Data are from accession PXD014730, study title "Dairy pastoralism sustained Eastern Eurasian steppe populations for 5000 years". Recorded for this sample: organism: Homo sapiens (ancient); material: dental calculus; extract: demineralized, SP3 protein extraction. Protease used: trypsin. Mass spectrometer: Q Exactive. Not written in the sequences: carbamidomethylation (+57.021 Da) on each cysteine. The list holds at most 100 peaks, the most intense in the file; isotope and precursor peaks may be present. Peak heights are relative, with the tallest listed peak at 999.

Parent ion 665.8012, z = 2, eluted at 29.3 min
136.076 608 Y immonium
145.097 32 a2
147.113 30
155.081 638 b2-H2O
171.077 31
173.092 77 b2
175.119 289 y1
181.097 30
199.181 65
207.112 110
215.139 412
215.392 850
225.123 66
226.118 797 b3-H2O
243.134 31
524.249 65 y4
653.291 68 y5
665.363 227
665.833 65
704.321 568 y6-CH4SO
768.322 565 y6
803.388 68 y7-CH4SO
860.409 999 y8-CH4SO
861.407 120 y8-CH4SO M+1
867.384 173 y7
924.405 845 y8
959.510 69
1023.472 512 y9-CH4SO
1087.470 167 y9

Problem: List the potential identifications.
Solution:
- ATAYGVDETTM[Oxidation]R (0.99)

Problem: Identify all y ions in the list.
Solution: y1, y4, y5, y6, y7, y8 and y9.